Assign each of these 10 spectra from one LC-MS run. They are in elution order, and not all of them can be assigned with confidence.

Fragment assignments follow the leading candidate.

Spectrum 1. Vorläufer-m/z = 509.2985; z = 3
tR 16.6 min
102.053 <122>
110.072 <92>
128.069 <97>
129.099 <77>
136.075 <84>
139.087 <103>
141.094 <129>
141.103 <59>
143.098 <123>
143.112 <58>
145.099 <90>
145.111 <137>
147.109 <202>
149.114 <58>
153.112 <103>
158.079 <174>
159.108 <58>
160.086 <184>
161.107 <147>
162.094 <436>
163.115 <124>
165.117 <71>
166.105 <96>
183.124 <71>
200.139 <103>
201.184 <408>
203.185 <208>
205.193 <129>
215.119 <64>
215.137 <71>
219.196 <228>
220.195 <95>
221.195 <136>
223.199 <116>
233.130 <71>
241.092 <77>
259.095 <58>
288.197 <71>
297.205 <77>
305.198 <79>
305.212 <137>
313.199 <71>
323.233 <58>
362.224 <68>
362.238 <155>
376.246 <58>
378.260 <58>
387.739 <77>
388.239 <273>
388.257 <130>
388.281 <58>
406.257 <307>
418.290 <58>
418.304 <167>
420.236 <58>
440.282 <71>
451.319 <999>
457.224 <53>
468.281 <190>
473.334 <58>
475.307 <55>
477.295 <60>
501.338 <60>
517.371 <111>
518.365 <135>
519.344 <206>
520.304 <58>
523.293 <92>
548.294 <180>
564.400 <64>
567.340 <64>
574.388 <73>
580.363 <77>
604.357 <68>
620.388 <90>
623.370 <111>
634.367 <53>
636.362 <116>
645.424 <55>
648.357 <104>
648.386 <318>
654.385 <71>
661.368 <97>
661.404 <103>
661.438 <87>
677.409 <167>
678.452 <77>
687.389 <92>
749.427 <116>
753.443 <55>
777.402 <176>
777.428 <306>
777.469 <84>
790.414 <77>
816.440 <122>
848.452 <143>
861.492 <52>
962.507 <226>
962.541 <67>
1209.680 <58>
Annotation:
y1 +K(itraq8)	451.319
y2 +I	564.400
y3 +N	678.452
b1 +(itraq8)-T	406.257
b2 +L	519.344
b3 +E	648.386
b4 +E	777.428
b6 +AN	962.507
y5-NH3	861.492
b2-H2O	501.338
a1	378.260
a3	620.388
a4	749.427
Imm-E	102.053
whole tag	305.212
Sequence: (itraq8)-TLEEANIK(itraq8), strong, 90%
Intensity explained: 25%
Taxon: Thermococcus eurythermalis
Residues the ladder does not order: none

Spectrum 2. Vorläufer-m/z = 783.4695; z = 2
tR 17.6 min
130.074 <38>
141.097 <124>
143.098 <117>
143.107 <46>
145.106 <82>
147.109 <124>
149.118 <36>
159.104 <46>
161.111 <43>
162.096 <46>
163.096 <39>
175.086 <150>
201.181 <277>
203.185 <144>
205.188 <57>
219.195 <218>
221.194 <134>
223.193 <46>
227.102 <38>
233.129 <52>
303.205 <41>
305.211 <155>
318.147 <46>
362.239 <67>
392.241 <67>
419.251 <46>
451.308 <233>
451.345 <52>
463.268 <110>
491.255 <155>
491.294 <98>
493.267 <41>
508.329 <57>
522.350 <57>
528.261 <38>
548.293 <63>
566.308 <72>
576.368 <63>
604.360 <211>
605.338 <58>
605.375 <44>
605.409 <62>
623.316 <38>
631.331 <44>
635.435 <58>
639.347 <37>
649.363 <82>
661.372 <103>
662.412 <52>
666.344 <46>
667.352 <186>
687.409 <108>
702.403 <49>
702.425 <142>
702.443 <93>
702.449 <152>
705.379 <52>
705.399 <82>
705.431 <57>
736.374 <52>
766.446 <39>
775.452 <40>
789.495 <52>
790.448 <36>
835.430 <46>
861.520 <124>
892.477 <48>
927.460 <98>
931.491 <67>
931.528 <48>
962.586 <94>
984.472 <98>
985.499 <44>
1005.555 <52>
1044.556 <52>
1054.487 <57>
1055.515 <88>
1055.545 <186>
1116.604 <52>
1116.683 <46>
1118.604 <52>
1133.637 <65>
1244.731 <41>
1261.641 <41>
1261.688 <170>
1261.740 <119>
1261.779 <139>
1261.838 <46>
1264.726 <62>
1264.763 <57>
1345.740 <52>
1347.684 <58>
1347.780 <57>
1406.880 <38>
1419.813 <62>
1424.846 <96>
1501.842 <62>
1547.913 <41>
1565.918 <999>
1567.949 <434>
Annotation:
y1 +K(itraq8)	451.308
y2 +A	522.350
y3 +I	635.435
y5 +PE	861.520
y6 +T	962.586
b1 +(itraq8)-G	362.239
b2 +E	491.294
b3 +I	604.360
b4 +T	705.399
b6 +PE	931.491
b7 +I	1044.556
b4-H2O	687.409
a2	463.268
a3	576.368
precursor	1565.918
whole tag	305.211
Sequence: (itraq8)-GEITPEIAK(itraq8), strong, 95%
Intensity explained: 28%
Taxon: Thermococcus eurythermalis
Residues the ladder does not order: P5-E6

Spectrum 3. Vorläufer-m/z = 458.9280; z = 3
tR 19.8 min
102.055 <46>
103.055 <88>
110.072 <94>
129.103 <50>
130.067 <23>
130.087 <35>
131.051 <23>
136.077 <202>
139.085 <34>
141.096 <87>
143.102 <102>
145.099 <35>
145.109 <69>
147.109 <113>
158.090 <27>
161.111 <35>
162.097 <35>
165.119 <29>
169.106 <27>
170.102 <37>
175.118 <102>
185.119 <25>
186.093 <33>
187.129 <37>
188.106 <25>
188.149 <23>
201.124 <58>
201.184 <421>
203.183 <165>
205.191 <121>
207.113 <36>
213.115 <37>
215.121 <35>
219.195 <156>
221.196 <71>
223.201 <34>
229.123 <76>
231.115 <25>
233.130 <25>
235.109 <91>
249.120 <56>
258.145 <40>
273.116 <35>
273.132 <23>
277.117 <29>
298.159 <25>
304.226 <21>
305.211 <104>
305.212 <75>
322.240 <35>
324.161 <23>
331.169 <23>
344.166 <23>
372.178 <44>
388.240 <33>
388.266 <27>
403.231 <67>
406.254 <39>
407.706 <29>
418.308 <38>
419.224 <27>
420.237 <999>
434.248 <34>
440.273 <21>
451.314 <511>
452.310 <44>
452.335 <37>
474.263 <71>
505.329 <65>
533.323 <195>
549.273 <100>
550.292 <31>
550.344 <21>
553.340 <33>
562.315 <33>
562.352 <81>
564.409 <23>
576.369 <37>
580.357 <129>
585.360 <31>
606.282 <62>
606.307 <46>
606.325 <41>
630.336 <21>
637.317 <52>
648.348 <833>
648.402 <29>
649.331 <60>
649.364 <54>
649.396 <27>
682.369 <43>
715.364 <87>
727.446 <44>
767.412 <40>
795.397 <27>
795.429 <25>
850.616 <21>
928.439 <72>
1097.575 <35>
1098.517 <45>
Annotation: no assignments
Sequence: no peptide assigned

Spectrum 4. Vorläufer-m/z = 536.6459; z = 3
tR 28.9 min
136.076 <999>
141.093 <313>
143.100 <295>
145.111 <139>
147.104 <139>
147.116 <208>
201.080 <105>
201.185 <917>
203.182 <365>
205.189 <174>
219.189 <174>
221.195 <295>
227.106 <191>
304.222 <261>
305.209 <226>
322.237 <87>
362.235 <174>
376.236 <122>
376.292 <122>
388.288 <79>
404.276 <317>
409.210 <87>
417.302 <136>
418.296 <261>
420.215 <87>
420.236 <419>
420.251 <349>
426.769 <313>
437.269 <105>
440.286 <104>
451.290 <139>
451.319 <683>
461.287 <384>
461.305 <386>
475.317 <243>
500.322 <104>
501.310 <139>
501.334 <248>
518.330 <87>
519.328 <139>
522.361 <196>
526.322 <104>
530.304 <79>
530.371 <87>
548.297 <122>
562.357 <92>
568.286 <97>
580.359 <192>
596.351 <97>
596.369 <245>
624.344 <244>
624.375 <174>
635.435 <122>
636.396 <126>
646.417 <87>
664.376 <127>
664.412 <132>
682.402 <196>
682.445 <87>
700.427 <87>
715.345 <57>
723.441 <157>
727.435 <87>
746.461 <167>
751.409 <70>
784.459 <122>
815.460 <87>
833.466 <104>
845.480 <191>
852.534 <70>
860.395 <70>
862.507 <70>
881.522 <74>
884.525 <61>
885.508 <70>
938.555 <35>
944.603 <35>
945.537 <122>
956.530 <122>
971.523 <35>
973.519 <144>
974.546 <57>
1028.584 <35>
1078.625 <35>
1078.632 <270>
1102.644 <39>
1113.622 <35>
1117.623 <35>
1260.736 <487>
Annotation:
y1 +K(itraq8)	451.319
y2 +E	580.359
y3 +F	727.435
y4 +G	784.459
y5 +T	885.508
b1 +(itraq8)-V	404.276
b2 +G	461.305
b3 +Y	624.375
b4 +V	723.441
b6 +TG	881.522
b7 +F	1028.584
y2-H2O	562.357
a1	376.292
a3	596.369
Imm-Y	136.076
Sequence: (itraq8)-VGYVTGFEK(itraq8), very strong, 98%
Intensity explained: 24%
Taxon: Thermococcus eurythermalis
Residues the ladder does not order: none

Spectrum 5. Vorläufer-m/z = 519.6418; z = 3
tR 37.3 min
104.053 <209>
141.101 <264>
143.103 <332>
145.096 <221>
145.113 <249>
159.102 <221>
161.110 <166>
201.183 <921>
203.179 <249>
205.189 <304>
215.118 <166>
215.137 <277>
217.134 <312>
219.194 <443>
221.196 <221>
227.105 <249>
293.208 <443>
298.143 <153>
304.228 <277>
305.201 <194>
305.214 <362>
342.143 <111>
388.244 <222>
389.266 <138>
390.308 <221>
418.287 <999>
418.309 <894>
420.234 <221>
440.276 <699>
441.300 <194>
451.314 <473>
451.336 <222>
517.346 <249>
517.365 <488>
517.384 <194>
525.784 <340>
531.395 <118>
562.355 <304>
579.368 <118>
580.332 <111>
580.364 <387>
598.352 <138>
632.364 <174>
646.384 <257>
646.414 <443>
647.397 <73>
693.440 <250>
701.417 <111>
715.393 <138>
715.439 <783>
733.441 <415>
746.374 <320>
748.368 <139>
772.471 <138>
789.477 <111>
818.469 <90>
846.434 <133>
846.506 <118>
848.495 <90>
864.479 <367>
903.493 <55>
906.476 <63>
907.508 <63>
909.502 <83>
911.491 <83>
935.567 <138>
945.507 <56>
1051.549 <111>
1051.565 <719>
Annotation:
y1 +K(itraq8)	451.314
y2 +E	580.364
y3 +I	693.440
y5 +SM	911.491
b1 +(itraq8)-I	418.287
b2 +V	517.365
b3 +E	646.414
b4 +S	733.441
b5 +M	864.479
y2-H2O	562.355
b4-H2O	715.439
a1	390.308
Imm-M	104.053
whole tag	305.214
Sequence: (itraq8)-IVESMIEK(itraq8), strong, 95%
Intensity explained: 31%
Taxon: Thermococcus eurythermalis
Residues the ladder does not order: none

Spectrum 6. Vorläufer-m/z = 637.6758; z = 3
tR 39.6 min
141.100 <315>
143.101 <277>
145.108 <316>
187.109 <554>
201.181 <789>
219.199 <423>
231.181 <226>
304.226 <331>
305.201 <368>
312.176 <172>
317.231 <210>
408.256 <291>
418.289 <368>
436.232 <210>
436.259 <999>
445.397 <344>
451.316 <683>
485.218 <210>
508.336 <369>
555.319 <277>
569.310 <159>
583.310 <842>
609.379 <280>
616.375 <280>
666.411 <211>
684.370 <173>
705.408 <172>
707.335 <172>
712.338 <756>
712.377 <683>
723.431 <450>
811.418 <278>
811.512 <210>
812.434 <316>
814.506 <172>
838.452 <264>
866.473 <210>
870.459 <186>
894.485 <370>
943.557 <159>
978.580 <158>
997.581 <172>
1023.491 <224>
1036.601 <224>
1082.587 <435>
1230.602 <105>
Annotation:
y1 +K(itraq8)	451.316
y2 +G	508.336
y3 +T	609.379
y3++	305.201
y4 +G	666.411
y5 +G	723.431
b1 +(itraq8)-M	436.259
b2 +F	583.310
b3 +E	712.377
b4 +V	811.418
y5-H2O	705.408
y8-H2O	1082.587
b5-H2O	894.485
b6-H2O	1023.491
a1	408.256
a2	555.319
a3	684.370
Sequence: (itraq8)-MFEVTEFGGTGK(itraq8), very strong, 98%
Intensity explained: 46%
Taxon: Thermococcus eurythermalis
Residues the ladder does not order: T5-F7

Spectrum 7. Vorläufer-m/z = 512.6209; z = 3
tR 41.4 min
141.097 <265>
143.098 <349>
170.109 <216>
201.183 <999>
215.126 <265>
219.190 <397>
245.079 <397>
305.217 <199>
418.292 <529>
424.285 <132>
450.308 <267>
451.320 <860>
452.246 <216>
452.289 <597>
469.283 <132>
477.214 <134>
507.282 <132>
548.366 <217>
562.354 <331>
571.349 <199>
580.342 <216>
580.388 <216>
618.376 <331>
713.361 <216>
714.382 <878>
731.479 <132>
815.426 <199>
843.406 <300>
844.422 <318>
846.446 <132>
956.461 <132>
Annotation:
y1 +K(itraq8)	451.320
y2 +E	580.342
b1 +(itraq8)-F	452.289
b3 +FD	714.382
b4 +E	843.406
y2-H2O	562.354
a1	424.285
a2	571.349
a4	815.426
whole tag	305.217
b4 isotope	844.422
Sequence: (itraq8)-FFDELEK(itraq8), strong, 90%
Intensity explained: 43%
Taxon: Thermococcus eurythermalis
Residues the ladder does not order: F2-D3

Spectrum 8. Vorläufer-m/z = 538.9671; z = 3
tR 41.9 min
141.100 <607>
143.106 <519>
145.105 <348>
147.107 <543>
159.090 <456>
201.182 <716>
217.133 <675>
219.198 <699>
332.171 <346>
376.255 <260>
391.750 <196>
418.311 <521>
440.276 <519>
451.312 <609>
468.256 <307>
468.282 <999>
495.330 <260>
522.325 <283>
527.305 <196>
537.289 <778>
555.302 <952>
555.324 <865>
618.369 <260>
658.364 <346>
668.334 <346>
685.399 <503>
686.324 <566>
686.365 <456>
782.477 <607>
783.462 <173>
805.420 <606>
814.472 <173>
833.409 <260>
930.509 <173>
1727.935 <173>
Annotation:
y1 +K(itraq8)	451.312
y3 +FS	685.399
y4 +P	782.477
y4++	391.750
b1 +(itraq8)-Y	468.282
b2 +S	555.302
b3 +M	686.365
b4 +F	833.409
b2-H2O	537.289
b3-H2O	668.334
a1	440.276
a2	527.305
a3	658.364
a4	805.420
Sequence: (itraq8)-YSMFPFSK(itraq8), strong, 90%
Intensity explained: 45%
Taxon: Thermococcus eurythermalis
Residues the ladder does not order: F6-S7

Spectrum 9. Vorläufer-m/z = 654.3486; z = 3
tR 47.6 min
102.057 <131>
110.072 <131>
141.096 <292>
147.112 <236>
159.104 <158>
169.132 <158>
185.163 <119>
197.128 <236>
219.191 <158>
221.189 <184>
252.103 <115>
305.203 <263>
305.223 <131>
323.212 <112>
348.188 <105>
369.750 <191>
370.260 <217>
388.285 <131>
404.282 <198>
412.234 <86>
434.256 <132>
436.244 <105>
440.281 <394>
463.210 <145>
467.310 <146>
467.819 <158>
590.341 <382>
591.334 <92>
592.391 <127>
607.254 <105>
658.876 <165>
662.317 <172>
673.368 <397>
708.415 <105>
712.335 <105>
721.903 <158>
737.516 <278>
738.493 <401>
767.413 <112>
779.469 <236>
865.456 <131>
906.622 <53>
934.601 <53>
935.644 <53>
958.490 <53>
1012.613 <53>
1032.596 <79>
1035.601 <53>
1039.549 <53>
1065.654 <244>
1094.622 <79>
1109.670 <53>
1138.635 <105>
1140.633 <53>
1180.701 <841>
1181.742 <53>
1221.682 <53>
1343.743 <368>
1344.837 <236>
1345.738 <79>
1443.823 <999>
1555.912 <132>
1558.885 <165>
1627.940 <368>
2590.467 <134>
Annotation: no assignments
Sequence: no reliable match

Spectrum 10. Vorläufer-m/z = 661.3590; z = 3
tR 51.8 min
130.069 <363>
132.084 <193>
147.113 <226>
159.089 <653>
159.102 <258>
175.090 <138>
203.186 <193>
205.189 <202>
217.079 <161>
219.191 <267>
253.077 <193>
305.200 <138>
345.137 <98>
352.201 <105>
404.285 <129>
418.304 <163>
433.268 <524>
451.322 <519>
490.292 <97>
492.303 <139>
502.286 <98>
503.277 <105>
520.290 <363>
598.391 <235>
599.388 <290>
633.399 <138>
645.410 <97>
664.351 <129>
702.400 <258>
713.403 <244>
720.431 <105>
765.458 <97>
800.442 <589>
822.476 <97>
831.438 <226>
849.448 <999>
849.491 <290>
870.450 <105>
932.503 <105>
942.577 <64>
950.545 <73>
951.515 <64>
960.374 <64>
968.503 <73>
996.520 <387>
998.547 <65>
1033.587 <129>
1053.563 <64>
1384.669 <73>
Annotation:
y1 +K(itraq8)	451.322
y2 +F	598.391
y3 +D	713.403
y4 +S	800.442
b1 +(itraq8)-Q	433.268
b2 +S	520.290
b3 +L	633.399
b4 +S	720.431
b5 +E	849.448
b6 +F	996.520
b9 +WSD	1384.669
y5-H2O	968.503
b2-H2O	502.286
b2-NH3	503.277
b4-H2O	702.400
b5-H2O	831.438
a2	492.303
internal SE	217.079
Imm-W	159.089
Sequence: (itraq8)-QSLSEFWSDFK(itraq8), strong, 90%
Intensity explained: 57%
Taxon: Thermococcus eurythermalis
Residues the ladder does not order: none

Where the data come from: The sample was prepared from Thermococcus eurythermalis. The proteome of the piezophilic hyperthermophilic archaeon Thermococcus eurythermalis A501 was profiled to study cross-stress adaptation. This dataset covers pH adaptation: cells grown at low pH (pH 4) or high pH (pH 9), compared with optimal conditions (85°C, pH 7, 2.3% NaCl), with four replicate cultures per condition quantified by 8-plex iTRAQ. Cells lysed in urea/thiourea/CHAPS buffer, reduced, alkylated and acetone-precipitated; trypsin digest; 8-plex iTRAQ labelling; SCX fractionation into 20 fractions; nano-LC C18 reversed-phase, TripleTOF 5600, IDA positive mode. Experimental condition: strain: A501; material: cells; medium: Thermococcales rich medium; time: mid-exponential phase; mixed conditions: pH 4, pH 7 (control), pH 9; genome: CP008887-CP008888. Enzyme used for proteolysis: trypsin. Which instrument? TripleTOF 5600.